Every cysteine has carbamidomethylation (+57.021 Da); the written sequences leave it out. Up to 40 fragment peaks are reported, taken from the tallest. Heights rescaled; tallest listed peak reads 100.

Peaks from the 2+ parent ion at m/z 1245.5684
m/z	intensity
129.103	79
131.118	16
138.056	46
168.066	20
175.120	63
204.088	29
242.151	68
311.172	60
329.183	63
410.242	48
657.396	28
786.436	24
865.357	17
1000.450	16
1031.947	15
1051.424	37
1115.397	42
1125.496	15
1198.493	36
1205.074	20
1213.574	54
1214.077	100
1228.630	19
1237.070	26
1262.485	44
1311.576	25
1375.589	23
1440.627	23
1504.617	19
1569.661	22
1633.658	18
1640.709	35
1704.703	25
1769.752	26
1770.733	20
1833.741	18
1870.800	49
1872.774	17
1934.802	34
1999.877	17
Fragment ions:
175.120 → y1+ +R
1262.485 → y10+
1375.589 → y11+ +L
1504.617 → y12+ +E
1633.658 → y13+ +E
1704.703 → y14+ +A
1833.741 → y15+ +E
1934.802 → y16+ +T
1031.947 → y17++ +K
242.151 → b2+ +IQ
329.183 → b3+ +S
657.396 → b6+ +VKT
786.436 → b7+ +E
865.357 → y7-CH4SO+
1051.424 → y9-CH4SO+
1198.493 → y10-CH4SO+
1311.576 → y11-CH4SO+
1440.627 → y12-CH4SO+
1569.661 → y13-CH4SO+
1640.709 → y14-CH4SO+
1769.752 → y15-CH4SO+
1870.800 → y16-CH4SO+
311.172 → b3-H2O+
410.242 → b4-H2O+
1213.574 → p-CH4SO++
1237.070 → p-NH3++
1214.077 → p-CH4SO++ 13C
Peptide: IQSVKTEAEELFGETM[+15.9949]EMMDR
Chance of being right: 40%
Not ruled out: IQSVKTEAEELFGETMEM[+15.9949]MDR, 30%; IQSVKTEAEELFGETMEMM[+15.9949]DR, 30%
From protein: Laminin subunit beta-3 (LAMB3, Q13751)
Species: Homo sapiens
Precursor neutral mass: 2489.122 Da

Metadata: Organism(s): Homo sapiens. The study asks how the expression level of the dominant keratin 14 R125P mutation, which causes epidermolysis bullosa simplex, reshapes the adhesome and matrisome. Integrin adhesion complexes were isolated from isogenic human keratinocyte lines expressing defined ratios of wild-type and mutant K14 and quantified by label-free spectral-count proteomics. Enzymatic digestion was performed using trypsin. MS/MS acquired on Q Exactive HF.